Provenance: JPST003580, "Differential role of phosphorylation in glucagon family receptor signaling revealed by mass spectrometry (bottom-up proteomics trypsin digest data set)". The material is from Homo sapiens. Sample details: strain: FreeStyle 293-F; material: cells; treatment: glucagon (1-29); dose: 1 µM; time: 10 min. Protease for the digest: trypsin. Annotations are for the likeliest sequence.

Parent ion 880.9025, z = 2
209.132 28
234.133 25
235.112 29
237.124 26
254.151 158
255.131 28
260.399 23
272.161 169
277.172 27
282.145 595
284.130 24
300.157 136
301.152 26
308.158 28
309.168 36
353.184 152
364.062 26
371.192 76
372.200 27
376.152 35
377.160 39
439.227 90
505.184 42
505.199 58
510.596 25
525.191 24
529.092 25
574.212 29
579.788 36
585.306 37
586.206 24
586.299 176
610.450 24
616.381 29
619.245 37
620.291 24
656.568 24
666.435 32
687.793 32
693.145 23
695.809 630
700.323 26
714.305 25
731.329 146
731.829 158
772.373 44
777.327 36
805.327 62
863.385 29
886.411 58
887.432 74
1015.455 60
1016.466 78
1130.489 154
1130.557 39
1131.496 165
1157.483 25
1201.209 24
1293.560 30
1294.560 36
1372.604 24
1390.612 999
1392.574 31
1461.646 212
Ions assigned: 439.227 y3, 586.299 y4, 772.373 y5, 886.411 y6, 1015.455 y7, 1130.489 y8, 1293.560 y9, 1390.612 y10, 695.809 y10++, 1461.646 y11, 731.329 y11++, 300.157 b2, 371.192 b3, 1372.604 y10-H2O, 282.145 b2-H2O, 353.184 b3-H2O, 1157.483 b9-H2O, 272.161 a2, 376.152 internal PYD, 731.829 y11++ iso1, 1131.496 y8 iso1, 1294.560 y9 iso1
Top candidate: [+57.0215]-ELAPYDENWFYTR
Assignment confidence: outside chance, 30%
Other candidates: E[+57.0215]LAPYDENWFYTR (outside chance, 20%)
Observed mass: 1759.790 Da